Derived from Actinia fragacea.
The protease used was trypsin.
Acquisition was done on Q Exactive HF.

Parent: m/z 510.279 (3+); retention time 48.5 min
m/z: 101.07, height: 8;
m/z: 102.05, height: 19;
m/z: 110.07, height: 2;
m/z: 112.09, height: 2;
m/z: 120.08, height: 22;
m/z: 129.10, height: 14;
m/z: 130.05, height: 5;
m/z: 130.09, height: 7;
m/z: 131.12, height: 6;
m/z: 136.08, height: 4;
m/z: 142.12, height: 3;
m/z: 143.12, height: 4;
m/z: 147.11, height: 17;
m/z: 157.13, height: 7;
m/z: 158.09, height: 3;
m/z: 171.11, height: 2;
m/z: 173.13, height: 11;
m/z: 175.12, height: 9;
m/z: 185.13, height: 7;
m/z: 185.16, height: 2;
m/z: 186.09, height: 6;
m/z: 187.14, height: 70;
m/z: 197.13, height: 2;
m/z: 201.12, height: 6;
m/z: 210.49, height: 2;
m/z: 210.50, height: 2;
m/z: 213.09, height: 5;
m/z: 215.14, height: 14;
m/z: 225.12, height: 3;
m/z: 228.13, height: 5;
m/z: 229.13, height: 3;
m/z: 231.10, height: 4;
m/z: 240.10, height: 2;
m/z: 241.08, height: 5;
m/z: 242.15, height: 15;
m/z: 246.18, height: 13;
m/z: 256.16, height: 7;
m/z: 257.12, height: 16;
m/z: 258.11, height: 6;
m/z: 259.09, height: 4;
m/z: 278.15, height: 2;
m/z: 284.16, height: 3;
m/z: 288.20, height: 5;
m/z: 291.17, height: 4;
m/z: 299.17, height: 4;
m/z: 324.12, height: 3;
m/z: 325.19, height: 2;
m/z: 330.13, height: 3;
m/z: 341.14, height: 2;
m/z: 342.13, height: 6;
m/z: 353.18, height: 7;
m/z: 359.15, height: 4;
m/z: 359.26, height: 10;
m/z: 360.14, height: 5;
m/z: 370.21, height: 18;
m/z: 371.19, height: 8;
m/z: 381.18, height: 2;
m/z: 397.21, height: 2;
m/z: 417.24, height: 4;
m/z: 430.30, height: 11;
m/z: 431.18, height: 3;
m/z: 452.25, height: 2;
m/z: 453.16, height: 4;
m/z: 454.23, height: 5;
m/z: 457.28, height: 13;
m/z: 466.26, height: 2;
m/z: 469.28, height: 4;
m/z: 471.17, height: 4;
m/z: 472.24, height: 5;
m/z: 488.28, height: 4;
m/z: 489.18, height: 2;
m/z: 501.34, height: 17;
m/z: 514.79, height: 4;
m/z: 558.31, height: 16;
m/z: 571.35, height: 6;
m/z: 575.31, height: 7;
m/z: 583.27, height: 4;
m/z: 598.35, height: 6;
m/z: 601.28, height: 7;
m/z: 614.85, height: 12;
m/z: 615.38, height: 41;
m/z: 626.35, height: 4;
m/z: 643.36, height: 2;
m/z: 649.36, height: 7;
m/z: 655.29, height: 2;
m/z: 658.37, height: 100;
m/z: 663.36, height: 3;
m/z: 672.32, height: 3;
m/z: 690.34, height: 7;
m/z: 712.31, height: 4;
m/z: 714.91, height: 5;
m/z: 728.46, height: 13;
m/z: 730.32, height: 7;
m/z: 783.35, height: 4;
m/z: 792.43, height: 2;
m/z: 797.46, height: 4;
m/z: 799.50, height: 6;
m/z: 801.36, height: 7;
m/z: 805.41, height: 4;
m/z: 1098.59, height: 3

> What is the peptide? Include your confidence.
  LQETEEALNAALVK (99%)

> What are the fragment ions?
147.11 y1; 246.18 y2; 359.26 y3; 430.30 y4; 501.34 y5; 615.38 y6; 728.46 y7; 799.50 y8; 242.15 b2; 371.19 b3; 472.24 b4; 601.28 b5; 730.32 b6; 801.36 b7; 129.10 y1-H2O; 130.09 y1-NH3; 598.35 y6-NH3; 225.12 b2-NH3; 353.18 b3-H2O; 454.23 b4-H2O; 583.27 b5-H2O; 712.31 b6-H2O; 783.35 b7-H2O; 256.16 internal-AAL; 257.12 internal-NAA; 299.17 internal-ALN; 330.13 internal-EEA; 341.14 internal-QET-H2O; 342.13 internal-ETE-H2O; 359.15 internal-QET; 360.14 internal-ETE; 370.21 internal-ALNA; 431.18 internal-TEEA; 489.18 internal-ETEE; 101.07 immonium Q; 102.05 immonium E

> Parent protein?
Myosin heavy chain, striated muscle-like isoform X1 (LOC116299520, A0A6P8IE54, Actinia tenebrosa), residues 1387 to 1400.

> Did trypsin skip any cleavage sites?
There are none.

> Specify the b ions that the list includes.
b2, b3, b4, b5, b6 and b7.